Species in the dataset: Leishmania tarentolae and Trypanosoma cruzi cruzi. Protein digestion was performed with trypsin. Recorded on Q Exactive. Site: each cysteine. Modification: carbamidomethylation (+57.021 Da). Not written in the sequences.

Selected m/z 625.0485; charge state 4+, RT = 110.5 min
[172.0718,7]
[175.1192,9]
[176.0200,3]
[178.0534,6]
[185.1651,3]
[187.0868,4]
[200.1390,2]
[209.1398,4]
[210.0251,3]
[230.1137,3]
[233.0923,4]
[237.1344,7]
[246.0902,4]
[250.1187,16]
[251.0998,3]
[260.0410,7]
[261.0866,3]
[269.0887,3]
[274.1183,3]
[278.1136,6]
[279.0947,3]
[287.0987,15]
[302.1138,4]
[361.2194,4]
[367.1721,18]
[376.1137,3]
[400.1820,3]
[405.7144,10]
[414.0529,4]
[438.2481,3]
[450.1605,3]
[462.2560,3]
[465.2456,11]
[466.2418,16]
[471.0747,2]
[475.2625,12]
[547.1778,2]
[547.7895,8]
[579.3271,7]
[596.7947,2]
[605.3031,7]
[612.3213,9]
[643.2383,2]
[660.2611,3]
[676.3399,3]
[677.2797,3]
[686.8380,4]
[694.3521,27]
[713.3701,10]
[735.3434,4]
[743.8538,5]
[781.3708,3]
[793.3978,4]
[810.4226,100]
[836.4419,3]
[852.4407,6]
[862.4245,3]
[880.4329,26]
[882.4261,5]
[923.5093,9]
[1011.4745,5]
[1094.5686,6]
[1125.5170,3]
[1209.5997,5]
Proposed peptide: TQHVLDWMNYDGNLPTHNSVR [almost certain]
PTMs: none | Error: +1.8 ppm | Intensity explained: 85% | From protein: Uncharacterized protein (LtaPh_3629800, A0A640KV11) | Residues: 281-301 | Taxon: Leishmania tarentolae | Measured neutral mass: 2496.165 Da | Residues the ladder does not order: T1-Q2, G12-N13, S19-V20
Annotated peaks: 172.07 GN internal | 175.12 y1+ | 209.14 HV-CO internal | 230.11 b2+ | 237.13 HV internal | 246.09 MN internal | 250.12 NY-CO internal | 274.12 DW-CO internal | 278.11 NY internal | 287.10 DGN internal | 302.11 DW internal | 361.22 y3+ | 367.17 b3+ | 400.18 DGNL internal | 405.71 y7++ | 438.25 a4+ | 450.16 NYDG internal | 462.26 y8++ | 465.25 HVLD internal | 466.24 b4+ | 475.26 y4+ | 547.79 y10++ | 579.33 b5+ | 596.79 y11-NH3++ | 605.30 y11++ | 612.32 y5+ | 676.34 b6-H2O+ | 686.84 y12++ | 694.35 b6+ | 713.37 y6+ | 735.34 y13-NH3++ | 743.85 y13++ | 793.40 y7-NH3+ | 810.42 y7+ | 852.44 a7+ | 862.42 b7-H2O+ | 880.43 b7+ | 923.51 y8+ | 1011.47 b8+ | 1094.57 y10+ | 1125.52 b9+ | 1209.60 y11+